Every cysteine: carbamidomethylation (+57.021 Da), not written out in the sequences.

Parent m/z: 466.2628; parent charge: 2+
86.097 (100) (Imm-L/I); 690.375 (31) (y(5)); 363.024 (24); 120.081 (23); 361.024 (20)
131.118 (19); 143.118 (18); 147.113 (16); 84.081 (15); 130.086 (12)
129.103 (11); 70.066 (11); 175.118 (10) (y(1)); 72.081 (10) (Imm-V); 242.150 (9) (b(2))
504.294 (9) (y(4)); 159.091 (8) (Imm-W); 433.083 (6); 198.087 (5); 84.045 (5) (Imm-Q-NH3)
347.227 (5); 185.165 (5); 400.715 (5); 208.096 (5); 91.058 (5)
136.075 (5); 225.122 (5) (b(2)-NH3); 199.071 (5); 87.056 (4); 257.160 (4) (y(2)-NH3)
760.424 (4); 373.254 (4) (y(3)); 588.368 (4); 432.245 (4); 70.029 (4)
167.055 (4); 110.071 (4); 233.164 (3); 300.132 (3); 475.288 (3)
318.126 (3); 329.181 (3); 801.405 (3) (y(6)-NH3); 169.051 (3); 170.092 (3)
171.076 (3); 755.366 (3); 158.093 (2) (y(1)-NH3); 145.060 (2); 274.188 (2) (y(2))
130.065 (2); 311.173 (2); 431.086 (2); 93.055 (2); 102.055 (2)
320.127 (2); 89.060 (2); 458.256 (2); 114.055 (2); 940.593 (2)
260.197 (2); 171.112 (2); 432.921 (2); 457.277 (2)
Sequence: LQWMVVR
Certainty: very high, 98%
Modified residues: none | Formula: C43H70N12O9S | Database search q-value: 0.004 | Measured neutral mass: 930.511 Da | Order not shown by the fragments: L1-Q2

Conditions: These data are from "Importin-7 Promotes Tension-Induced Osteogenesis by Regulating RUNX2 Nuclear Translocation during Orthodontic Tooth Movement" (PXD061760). In terms of species, the sample is from Rattus norvegicus. Recorded for this sample: material: bone marrow mesenchymal stem cells (lysate); pull-down: anti-IPO7 antibody; extract: immunoprecipitate. Enzyme: trypsin. Instrument: Q Exactive. Peaks come from MaxQuant's processed lists, in which most multiply charged fragments are given as 1+.